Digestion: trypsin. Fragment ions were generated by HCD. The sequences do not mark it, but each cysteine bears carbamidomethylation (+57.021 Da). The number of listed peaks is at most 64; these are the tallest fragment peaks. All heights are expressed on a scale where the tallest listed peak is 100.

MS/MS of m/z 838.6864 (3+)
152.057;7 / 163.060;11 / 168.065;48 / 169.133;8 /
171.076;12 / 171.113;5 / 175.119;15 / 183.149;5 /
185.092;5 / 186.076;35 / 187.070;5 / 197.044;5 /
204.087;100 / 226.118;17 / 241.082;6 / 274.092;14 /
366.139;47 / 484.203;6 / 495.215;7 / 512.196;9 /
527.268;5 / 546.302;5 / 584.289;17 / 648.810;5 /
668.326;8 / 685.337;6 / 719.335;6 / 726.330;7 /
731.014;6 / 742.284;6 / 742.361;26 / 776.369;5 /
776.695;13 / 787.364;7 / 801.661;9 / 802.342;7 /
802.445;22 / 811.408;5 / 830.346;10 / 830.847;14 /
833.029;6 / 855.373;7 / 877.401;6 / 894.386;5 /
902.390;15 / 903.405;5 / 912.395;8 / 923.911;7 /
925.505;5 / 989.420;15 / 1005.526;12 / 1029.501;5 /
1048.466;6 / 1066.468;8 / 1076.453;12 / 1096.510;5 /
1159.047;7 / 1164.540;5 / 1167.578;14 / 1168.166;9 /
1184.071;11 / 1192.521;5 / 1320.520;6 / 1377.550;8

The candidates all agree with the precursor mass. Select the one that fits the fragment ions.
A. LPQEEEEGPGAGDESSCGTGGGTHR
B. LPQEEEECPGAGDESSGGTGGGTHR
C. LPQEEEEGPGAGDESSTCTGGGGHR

Final answer: A, LPQEEEEGPGAGDESSCGTGGGTHR.

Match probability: 99%
Marked peaks: {"y8": 742.361, "y6": 584.289, "int PGA": 226.118, "y1": 175.119, "y10": 989.420, "y9": 902.390, "y18++ M+1": 830.847, "y11": 1076.453, "y18++": 830.346, "b10": 1066.468, "b8": 912.395, "y14": 1377.550, "b6": 726.330, "b7": 855.373, "y10++": 495.215, "b10-H2O": 1048.466, "int PQEEEE": 742.284, "y13": 1320.520, "int PQEE": 484.203, "y7": 685.337, "a2": 183.149, "y5": 527.268, "b8-H2O": 894.386}